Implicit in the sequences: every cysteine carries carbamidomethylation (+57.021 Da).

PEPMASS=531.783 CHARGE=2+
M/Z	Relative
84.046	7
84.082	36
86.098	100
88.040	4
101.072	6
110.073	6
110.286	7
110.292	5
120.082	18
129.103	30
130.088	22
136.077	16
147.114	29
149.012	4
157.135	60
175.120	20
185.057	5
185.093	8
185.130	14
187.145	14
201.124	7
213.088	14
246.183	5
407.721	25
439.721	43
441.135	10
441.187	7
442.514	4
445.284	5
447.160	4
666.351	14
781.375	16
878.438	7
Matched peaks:
84.08  imm. K-NH3
86.10  imm. L/I
88.04  imm. D
129.10  y1-H2O
130.09  y1-NH3
147.11  y1
157.14  a2
185.09  PD-CO internal
185.13  b2
213.09  PD internal
246.18  y2
407.72  y8-CH4SO 2+
439.72  y8 2+
447.16  PDSM[Oxidation] internal
666.35  y6
781.38  y7
878.44  y8
Proposed peptides:
1. ALPDSM[Oxidation]VSVK	99%
Modified residues: oxidation on M6 | Elemental formula: C45H79N11O16S | Calculated mass: 1061.5427 Da | Matched intensity: 75% | Organism: Homo sapiens | Neutral mass: 1061.551 Da

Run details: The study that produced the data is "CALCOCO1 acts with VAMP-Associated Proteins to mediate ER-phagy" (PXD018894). Sample origin: Homo sapiens. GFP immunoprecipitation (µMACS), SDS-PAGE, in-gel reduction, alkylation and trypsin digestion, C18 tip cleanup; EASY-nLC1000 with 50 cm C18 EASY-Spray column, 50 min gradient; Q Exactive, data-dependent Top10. enzyme=trypsin. These are HCD spectra acquired on Q Exactive.